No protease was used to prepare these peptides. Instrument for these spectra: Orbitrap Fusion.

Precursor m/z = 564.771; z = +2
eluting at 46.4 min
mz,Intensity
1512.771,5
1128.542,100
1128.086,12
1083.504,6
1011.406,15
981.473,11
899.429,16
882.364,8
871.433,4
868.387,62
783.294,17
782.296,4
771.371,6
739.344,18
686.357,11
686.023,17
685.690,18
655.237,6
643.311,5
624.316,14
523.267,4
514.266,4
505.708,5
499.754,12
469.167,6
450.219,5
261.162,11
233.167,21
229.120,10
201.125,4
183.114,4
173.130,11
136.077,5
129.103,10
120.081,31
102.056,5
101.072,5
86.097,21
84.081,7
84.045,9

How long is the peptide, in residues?
9 residues long.

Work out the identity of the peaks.
precursor = 1128.54, y7 = 868.39, imm(F) = 120.08, a2 = 233.17, imm(L/I) = 86.10, y6 = 739.34, y5 = 624.32, b2 = 261.16, y8 = 981.47, imm(E-H2O) = 84.05, imm(E) = 102.06, imm(Y) = 136.08, y4 = 523.27

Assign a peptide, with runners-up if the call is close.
{"FLEDTYRNA": "99%"}
Looks chimeric with: RLDEEQQVL, charge 2, m/z 565.30; its peaks: b4 = 514.27, b5 = 643.31, b6 = 771.37, b7 = 899.43